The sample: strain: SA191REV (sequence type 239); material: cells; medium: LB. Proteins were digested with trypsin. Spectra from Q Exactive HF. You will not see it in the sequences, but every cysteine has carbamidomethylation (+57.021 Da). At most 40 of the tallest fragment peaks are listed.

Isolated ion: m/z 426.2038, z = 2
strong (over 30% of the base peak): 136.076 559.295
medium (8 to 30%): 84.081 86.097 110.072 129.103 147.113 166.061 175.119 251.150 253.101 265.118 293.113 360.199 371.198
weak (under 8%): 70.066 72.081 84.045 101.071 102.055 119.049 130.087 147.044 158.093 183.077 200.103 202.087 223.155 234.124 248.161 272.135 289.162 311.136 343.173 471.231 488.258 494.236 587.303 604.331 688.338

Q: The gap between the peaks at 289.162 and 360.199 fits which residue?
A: A gap of 71.037 fits alanine (A), residue mass 71.037.

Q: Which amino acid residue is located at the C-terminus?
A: R = arginine.

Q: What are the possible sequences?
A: YEAQANR, 99%

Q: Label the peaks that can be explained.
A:
imm. Y	136.08
y(5)	559.30
a(2)	265.12
y(1)	175.12
b(2)	293.11
y(3)	360.20
y(4)	488.26
y(6)	688.34
internal AQ	200.10
y(2)-NH3	272.14
imm. E	102.06
y(4)-NH3	471.23
y(1)-NH3	158.09
y(3)-NH3	343.17
imm. Q	101.07
imm. E-H2O	84.05
y(2)	289.16

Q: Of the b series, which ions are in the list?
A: b2.

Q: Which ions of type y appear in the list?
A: y1, y2, y3, y4, y5 and y6.

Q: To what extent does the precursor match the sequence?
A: We calculate m/z 426.2039, so the error is -0.3 ppm.